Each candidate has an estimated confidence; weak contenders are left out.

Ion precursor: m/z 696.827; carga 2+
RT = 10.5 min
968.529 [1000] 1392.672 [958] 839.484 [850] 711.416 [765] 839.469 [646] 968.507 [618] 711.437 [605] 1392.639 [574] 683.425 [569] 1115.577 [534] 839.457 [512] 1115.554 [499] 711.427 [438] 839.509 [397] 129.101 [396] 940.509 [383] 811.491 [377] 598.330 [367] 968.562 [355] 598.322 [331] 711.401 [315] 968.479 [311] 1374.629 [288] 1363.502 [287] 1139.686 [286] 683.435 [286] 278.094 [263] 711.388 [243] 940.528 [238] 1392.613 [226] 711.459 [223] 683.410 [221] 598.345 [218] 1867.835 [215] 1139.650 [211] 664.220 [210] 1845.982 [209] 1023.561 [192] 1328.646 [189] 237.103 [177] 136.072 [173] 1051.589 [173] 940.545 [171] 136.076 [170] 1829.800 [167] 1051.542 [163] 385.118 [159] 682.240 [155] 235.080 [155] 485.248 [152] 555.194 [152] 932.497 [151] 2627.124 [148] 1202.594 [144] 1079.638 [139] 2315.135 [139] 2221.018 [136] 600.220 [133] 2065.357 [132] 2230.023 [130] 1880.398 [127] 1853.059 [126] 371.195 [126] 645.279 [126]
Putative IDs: {"SPSRGLIQEM[Oxidation]SGD": "secure, 99%"}
Chemical formula: C55H93N17O23S
Calculated mass: 1391.6351 Da
Share of listed intensity explained: 27%
Bond coverage: 7 of 12
Protein: Semaphorin-4D (SEMA4D, Q92854)
Location: 537-549
Residues the ladder does not order: S1-G5, G12-D13
Peaks accounted for:
278.094: y3
485.248: b5
598.330: b6
664.220: y6-H2O
682.240: y6
683.425: a7
711.416: b7
839.469: b8
940.528: a9
968.507: b9
1115.554: b10
1202.594: b11
1392.639: precursor

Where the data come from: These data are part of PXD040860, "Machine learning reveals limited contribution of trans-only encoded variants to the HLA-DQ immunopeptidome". Sampled organism(s): Homo sapiens. HLA-DQ-bound peptides were purified with an HLA-DQ-specific antibody from 16 HLA-homozygous B lymphoblastoid cell lines covering 14 frequent HLA-DQ molecules. The data were used to train and evaluate a peptide presentation predictor and to test whether trans-only HLA-DQ alpha/beta variants contribute to the HLA-DQ immunopeptidome. Each cell line's eluate was fractionated by reversed-phase HPLC, and each fraction was run separately. Sample details: run type: fraction series; strain: IHW09090; material: HLA-homozygous B lymphoblastoid cells; medium: RPMI with 15% fetal bovine serum and sodium pyruvate; extract: HLA-DQ-bound peptides (SPVL3 antibody affinity eluate); fraction: RP-HPLC fraction 21. Measurement was carried out with no protease digestion. The data come from TripleTOF 5600.